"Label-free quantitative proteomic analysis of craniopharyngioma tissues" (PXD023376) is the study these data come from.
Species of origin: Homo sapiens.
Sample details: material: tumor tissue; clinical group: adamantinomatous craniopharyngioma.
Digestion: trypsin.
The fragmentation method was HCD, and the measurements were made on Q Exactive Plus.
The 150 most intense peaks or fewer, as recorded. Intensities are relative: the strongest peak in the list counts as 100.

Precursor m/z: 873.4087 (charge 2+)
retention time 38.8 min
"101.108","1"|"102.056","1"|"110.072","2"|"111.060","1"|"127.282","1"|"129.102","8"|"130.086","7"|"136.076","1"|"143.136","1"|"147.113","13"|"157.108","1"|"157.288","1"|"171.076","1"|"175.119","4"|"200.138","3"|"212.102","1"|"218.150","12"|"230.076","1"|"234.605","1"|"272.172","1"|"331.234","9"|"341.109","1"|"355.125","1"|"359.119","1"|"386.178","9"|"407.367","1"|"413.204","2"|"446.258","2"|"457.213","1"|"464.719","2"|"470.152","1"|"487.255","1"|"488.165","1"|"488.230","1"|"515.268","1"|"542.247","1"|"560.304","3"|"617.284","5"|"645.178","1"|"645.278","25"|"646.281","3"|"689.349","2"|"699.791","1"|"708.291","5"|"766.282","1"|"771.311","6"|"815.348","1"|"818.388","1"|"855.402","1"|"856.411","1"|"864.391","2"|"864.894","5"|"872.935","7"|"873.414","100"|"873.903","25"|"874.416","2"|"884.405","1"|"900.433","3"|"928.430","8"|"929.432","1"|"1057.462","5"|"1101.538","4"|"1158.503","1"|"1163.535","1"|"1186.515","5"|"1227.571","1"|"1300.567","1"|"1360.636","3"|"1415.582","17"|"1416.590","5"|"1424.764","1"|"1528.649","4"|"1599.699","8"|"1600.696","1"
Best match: RGGDAGMP[Oxidation]GIEENDLAK
Estimated confidence: 0.98
Molecular formula: C70H116N22O28S; Monoisotopic mass: 1744.8050 Da; Share of listed intensity explained: 81%; Backbone bonds with an ion: 11 of 16; Source protein: Protein GOLM2 (GOLM2, Q6P4E1); Location: 245-261; Organism: Homo sapiens; Neutral mass: 1744.803 Da; Order not fixed by the main ion series: R1-D4, G6-M7, P8-G9
Fragment matches: imm(K) (101.108), imm(E) (102.056), y1-H2O (129.102), y1-NH3 (130.086), y1 (147.113), internal P[Oxidation]G (171.076), y2-H2O (200.138), y2 (218.150), internal ND (230.076), y3 (331.234), internal END-H2O (341.109), internal END (359.119), b4 (386.178), internal P[Oxidation]GIE (413.204), y4 (446.258), b5 (457.213), b10^2 (464.719), internal EEND (488.165), internal P[Oxidation]GIEE (542.247), y5 (560.304), a7 (617.284), b7 (645.278), b7+i (646.281), y6 (689.349), b14-NH3^2 (699.791), b14^2 (708.291), b9 (815.348), y7 (818.388), prec-NH3^2 (864.894), prec^2 (873.414), a10 (900.433), b10 (928.430), b10+i (929.432), b11 (1057.462), y10 (1101.538), b12 (1186.515), b13 (1300.567), y13 (1360.636), b14 (1415.582), b14+i (1416.590), b15 (1528.649), b16 (1599.699), b16+i (1600.696)